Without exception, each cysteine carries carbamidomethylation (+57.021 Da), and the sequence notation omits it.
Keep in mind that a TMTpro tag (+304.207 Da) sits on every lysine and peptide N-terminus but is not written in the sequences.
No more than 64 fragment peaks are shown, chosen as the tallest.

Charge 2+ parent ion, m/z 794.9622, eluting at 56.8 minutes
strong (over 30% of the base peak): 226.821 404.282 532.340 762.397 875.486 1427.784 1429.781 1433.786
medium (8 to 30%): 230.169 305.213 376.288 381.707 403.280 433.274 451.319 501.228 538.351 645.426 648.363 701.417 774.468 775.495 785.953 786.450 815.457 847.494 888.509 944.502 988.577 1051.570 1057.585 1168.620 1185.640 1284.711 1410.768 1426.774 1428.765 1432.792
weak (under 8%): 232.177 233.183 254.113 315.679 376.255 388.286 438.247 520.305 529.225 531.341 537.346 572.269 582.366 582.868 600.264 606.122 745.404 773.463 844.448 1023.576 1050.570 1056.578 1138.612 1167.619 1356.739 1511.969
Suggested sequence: VQLENYSK, firm
Mods: only the fixed ones | Monoisotopic mass: 1587.9118 Da | Matched intensity: 41% | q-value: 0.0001 | Protein: histidine kinase (B9G79_07180, A0A1Z3N7E7) | Location: 140-147 | Order not fixed by the main ion series: none
Interpreted peaks: whole tag at 305.213, a1 at 376.288, b1 at 404.282, y1 at 451.319, b2 at 532.340, y2 at 538.351, b3 at 645.426, y3 at 701.417, b4 at 774.468, precursor-H2O^2 at 785.953, precursor-NH3^2 at 786.450, y4 at 815.457, b5 at 888.509, y5 at 944.502, a6 at 1023.576, b6 at 1051.570, y6 at 1057.585, b7 at 1138.612, y7-H2O at 1167.619, y7-NH3 at 1168.620, y7 at 1185.640

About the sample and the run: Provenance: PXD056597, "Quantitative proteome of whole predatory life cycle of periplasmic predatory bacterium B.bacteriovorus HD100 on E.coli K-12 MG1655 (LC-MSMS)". This one is from Bdellovibrio bacteriovorus HD100. The protease used was trypsin. Instrument for these spectra: Orbitrap Fusion Lumos.